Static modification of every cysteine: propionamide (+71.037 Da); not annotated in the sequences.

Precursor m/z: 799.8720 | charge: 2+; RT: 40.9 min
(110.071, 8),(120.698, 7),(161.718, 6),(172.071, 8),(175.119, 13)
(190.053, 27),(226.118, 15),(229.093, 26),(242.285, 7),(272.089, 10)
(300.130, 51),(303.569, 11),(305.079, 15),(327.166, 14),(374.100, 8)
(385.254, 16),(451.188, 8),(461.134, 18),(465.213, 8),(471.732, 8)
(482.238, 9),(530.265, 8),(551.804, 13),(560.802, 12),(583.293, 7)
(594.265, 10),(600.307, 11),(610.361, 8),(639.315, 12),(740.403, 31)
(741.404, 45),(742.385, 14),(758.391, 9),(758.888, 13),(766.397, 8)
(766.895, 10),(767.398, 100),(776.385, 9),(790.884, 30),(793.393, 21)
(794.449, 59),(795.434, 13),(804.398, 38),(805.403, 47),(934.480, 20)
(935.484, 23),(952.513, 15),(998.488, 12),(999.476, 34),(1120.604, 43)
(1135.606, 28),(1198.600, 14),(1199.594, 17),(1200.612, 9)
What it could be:
1) (+42.01)-M(+15.99)DSSPAGTPSPQPLR	0.90
Molecular formula: C66H107N19O25S; Matched intensity: 30%; Cleavages seen: 8 of 14; Protein: non-specific serine/threonine protein kinase (SGK2, A0A3Q1MCB9); Observed mass: 1597.729 Da; Stretches of unproven order: P5-A6, G7-T8, P9-S10, P11-Q12, P13-L14
Annotation: 175.119 is y1 | 190.053 is b1 | 226.118 is internal PAG | 305.079 is b2 | 327.166 is internal PAGT | 374.100 is b3-18 | 385.254 is y3 | 461.134 is b4-18 | 551.804 is y11-18^2+ | 560.802 is y11^2+ | 610.361 is y5 | 639.315 is y13-17^2+ | 794.449 is y7 | 935.484 is y9-17 | 952.513 is y9 | 1120.604 is y11

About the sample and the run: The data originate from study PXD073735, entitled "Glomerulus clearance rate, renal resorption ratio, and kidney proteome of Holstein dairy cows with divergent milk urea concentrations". The specimen is from Bos taurus. The sample: strain: German Holstein; material: kidney cortex and medulla; medium: total mixed ration, 15% crude protein. Digestion protease: trypsin. The mass spectrometer was Q Exactive HF.